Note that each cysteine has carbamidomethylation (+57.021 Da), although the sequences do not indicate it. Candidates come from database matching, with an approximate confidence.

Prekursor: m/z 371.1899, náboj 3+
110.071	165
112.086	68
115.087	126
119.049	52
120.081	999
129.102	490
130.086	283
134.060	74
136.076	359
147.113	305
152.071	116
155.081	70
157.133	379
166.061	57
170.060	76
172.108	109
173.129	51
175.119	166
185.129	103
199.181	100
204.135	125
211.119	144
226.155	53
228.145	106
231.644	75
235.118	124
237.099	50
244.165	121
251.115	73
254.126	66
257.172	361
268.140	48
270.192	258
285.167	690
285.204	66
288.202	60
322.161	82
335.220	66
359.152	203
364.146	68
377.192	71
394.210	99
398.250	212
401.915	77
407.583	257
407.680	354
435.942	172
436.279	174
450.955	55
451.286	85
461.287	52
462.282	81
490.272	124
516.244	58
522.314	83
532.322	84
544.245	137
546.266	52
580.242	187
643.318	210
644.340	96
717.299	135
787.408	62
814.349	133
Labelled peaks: [(110.071, "imm H"), (129.102, "y1-H2O"), (130.086, "y1-NH3"), (147.113, "y1"), (157.133, "a2"), (185.129, "b2"), (204.135, "y2"), (359.152, "y6++"), (407.680, "y7++"), (461.287, "int. LIPH"), (532.322, "b5"), (580.242, "y5"), (717.299, "y6"), (814.349, "y7")]
Best hit: ALIPHCSEGK, probability 0.99
Chemical formula: C47H78N14O15S
Calculated monoisotopic mass: 1110.5492 Da
Error: -1.2 ppm
Protein match: Endonuclease domain-containing 1 protein (Endod1, Q8C522)
Organism: Mus musculus
Stretches of unproven order: A1-L2, C6-E8

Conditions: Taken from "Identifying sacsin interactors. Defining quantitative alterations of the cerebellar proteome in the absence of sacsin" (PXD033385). Species listed for the study: Homo sapiens and Mus musculus. Conditions of this sample: strain: C57BL/6; material: cerebellum; genotype: Sacs knockout; extract: whole tissue lysate (8 M urea); method: Orbitrap Exploris 480. The enzyme used for digestion was trypsin. The technique used to fragment the peptides was HCD.